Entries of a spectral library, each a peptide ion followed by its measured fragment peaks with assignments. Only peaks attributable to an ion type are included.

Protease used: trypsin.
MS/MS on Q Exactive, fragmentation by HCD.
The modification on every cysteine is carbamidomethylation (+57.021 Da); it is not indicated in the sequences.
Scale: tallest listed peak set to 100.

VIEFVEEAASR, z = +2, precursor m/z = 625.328
102.0555	13	imm. E
120.0811	26	imm. F
158.0923	9	y1-NH3
175.1191	33	y1
185.1650	100	a2
213.1598	59	b2
215.1390	6	int IE-CO
243.1332	11	int IE
249.1244	8	int EF-CO
277.1178	7	int EF
333.1892	7	y3
342.2026	26	b3
404.2268	14	y4
489.2702	10	b4
533.2676	18	y5
662.3101	49	y6
761.3790	38	y7
908.4466	47	y8
1037.4905	75	y9
Assignment confidence: 0.99

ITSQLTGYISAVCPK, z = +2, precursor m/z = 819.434
129.1024	7	y1-H2O
136.0757	7	imm. Y
143.1180	23	int AV-CO
147.1128	6	y1
171.1126	13	int AV
187.1441	19	a2
197.1285	10	b2-H2O
198.0870	5	int SQ-H2O
215.1391	32	b2
216.0981	30	int SQ
244.1656	23	y2
272.1599	5	int LTG
284.1605	10	b3-H2O
299.1346	5	int TSQ-H2O
317.1458	14	int TSQ
329.1817	11	int SQL
402.2356	6	a4
404.1962	43	y3
412.2193	19	b4-H2O
430.2300	29	b4
503.2663	12	y4
515.3194	9	a5
525.3071	5	b5-H2O
543.3173	11	b5
574.3022	11	y5
626.3541	7	b6-H2O
659.8450	6	y12-H2O^2
661.3336	39	y6
703.3617	6	y13-H2O^2
774.4176	35	y7
937.4840	15	y8
994.5024	69	y9
1095.5500	100	y10
1208.6350	36	y11
1423.7316	16	y13
Assignment confidence: 0.99

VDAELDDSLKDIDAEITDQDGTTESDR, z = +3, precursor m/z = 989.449
215.1031	15	b2
215.1381	8	int IT
286.1399	12	b3
316.1148	18	int DAE
377.1778	26	y3
415.1819	19	b4
506.2205	14	y4
528.2648	10	b5
607.2679	26	y5
708.3180	14	y6
715.3372	16	b13^2
750.8565	11	b14^2
765.3373	61	y7
815.3779	20	b15^2
880.3644	60	y8
922.4406	10	b17^2
991.3948	16	y9-NH3
1008.4200	33	y9
1123.4491	54	y10
1201.5557	15	b11
1206.4878	11	y11-H2O
1207.4749	11	y11-NH3
1224.4950	100	y11
1314.6542	22	b12
1337.5842	22	y12
1429.6716	11	b13
1500.7170	11	b14
1629.7496	33	b15
1742.8519	11	b16
Assignment confidence: 0.99